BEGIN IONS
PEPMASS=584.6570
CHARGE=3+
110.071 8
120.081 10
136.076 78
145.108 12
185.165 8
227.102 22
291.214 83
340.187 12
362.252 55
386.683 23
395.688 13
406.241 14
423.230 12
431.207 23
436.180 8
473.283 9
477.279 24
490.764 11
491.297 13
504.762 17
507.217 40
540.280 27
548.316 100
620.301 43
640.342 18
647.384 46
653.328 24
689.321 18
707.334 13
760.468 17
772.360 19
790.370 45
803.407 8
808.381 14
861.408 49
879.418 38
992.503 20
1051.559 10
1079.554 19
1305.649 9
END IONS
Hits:
1. (+144.10)-C(+57.02)MALSTAILVGEAK(+144.10): 99%
Elemental formula: C70[13C]6H134N18[15N]2O22S2
Bonds covered: 12 of 13
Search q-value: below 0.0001
Observed mass: 1750.949 Da
Annotated peaks:
145.11: tag ion
291.21: y1
362.25: y2
436.18: b2
473.28: y3-H2O
491.30: y3
507.22: b3
548.32: y4
620.30: b4
647.38: y5
689.32: b5-H2O
707.33: b5
760.47: y6
790.37: b6-H2O
808.38: b6
861.41: b7-H2O
879.42: b7
992.50: b8

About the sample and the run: The analysed material came from Mus musculus. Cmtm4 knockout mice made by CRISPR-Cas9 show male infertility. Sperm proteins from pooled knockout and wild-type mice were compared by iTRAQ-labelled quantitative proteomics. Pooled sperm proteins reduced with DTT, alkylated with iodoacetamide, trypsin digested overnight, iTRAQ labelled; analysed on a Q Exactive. Experimental condition: material: sperm; itraq mix: Cmtm4 knockout and wild type. Proteins were cut into peptides with trypsin. Mass spectrometer used: Q Exactive.